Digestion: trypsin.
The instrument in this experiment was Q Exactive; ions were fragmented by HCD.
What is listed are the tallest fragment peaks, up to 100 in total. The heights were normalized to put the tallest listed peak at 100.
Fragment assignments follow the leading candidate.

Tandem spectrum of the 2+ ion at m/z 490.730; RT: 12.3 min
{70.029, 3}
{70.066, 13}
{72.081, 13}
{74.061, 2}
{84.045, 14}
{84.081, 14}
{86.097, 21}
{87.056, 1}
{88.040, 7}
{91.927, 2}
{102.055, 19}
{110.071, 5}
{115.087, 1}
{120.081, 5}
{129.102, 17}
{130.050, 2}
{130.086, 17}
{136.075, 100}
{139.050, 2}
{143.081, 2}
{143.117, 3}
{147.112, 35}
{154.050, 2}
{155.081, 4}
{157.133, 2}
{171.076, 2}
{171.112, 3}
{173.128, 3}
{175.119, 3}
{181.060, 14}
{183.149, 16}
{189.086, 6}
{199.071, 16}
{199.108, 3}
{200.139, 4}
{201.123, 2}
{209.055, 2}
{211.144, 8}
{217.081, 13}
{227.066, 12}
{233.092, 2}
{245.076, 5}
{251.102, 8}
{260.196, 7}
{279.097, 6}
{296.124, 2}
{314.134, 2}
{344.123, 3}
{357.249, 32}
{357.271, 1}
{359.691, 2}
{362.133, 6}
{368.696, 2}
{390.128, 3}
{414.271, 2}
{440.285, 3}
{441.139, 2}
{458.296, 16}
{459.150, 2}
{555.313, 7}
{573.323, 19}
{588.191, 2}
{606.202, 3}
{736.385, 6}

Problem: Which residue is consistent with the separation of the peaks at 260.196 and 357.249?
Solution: The gap amounts to 97.053; the matching residue is proline (P) at residue mass 97.053.

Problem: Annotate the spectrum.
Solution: 147.112 is y1 +K; 260.196 is y2 +I; 357.249 is y3 +P; 458.296 is y4 +T; 573.323 is y5 +D; 736.385 is y6 +Y; 368.696 is y6^2; 245.076 is b2 +ED; 129.102 is y1-H2O; 130.086 is y1-NH3; 440.285 is y4-H2O; 555.313 is y5-H2O; 359.691 is y6-H2O^2; 227.066 is b2-H2O; 390.128 is b3-H2O; 606.202 is b5-H2O; 102.055 is a1; 217.081 is a2; 171.112 is int(TP-CO); 183.149 is int(PI-CO); 199.108 is int(TP); 211.144 is int(PI); 251.102 is int(DY-CO); 279.097 is int(DY); 296.124 is int(DTP-H2O); 314.134 is int(DTP); 70.066 is imm(P); 74.061 is imm(T); 84.045 is imm(E-H2O); 84.081 is imm(K-NH3); 86.097 is imm(L/I); 88.040 is imm(D); 136.075 is imm(Y)

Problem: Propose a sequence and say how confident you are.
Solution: EDYDTPIK, probability 99%

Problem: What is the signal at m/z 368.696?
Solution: The identity of the m/z 368.696 peak is y6^2: the last 6 residues (YDTPIK), charge 2+.